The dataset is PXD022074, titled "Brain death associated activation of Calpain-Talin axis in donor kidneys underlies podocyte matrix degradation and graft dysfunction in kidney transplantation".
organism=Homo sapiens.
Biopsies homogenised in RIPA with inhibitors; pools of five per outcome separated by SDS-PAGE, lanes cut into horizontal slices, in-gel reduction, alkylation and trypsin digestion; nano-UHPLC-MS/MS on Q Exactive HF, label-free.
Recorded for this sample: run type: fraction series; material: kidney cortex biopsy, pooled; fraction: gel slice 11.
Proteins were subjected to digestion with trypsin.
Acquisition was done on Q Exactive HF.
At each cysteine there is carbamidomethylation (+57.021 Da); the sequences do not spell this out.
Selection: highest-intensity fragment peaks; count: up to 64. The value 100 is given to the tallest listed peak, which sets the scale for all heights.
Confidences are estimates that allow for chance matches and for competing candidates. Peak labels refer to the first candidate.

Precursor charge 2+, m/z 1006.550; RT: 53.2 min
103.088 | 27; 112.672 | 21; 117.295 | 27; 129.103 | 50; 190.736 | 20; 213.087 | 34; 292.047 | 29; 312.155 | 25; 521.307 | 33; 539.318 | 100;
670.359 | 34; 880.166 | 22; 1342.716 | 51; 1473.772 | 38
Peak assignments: y15 at 1473.772, b2 +(+26)-EG at 213.087, b3 +V at 312.155, b5 +KV at 539.318, b6 +M at 670.359, y1-H2O at 129.103, b5-H2O at 521.307
Potential peptides:
  (+26)-EGVKVMPNAIVQSVGVSSGK	toss-up, 40%
Observed mass: 2011.085 Da